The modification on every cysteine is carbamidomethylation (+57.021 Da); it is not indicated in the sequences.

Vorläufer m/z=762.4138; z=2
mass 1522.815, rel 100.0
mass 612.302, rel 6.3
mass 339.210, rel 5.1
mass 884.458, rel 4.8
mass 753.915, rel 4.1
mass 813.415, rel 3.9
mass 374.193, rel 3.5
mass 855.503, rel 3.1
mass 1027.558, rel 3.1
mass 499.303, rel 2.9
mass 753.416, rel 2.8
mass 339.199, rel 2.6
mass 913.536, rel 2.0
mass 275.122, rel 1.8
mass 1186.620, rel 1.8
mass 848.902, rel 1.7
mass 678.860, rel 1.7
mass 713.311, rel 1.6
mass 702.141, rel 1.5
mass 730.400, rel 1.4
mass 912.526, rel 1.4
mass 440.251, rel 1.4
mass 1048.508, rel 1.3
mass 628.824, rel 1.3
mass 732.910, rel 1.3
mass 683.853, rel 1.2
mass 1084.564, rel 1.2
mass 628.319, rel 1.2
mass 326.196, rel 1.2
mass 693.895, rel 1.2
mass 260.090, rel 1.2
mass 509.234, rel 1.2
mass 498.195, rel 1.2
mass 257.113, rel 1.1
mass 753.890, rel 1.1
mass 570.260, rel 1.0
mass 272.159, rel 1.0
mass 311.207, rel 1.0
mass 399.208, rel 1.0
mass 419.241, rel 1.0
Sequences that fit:
#1 PAVATGDGVKEPLNR | very high
Calculated mass: 1522.8104 Da
Error: +1.8 ppm
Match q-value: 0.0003
From protein: Outer membrane protein (CCNA_03609, A0A0H3CCM9)
Protein's organism: Caulobacter vibrioides
Observed mass: 1522.813 Da
Cleavage: one end was not made by the enzyme
Order not shown by the fragments: P1-V3, V9-E11, P12-R15
Fragment ions: 499.303 y4; 855.503 y7 +VKE; 912.526 y8 +G; 1027.558 y9 +D; 1084.564 y10 +G; 628.824 y12++ +AT; 339.199 b4; 440.251 b5 +T; 612.302 b7 +GD; 311.207 a4; 753.416 p-H2O++; 753.890 p-NH3++; 753.915 p-H2O++ 13C

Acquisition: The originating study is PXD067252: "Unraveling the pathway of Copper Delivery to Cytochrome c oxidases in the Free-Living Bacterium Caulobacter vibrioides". Species sampled: Caulobacter vibrioides NA1000. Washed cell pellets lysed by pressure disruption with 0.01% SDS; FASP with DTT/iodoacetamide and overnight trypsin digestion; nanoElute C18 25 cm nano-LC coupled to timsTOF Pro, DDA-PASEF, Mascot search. Recorded for this sample: strain: NA1000; material: whole cells. The protein sample was treated with trypsin for digestion. Acquisition was done on timsTOF Pro.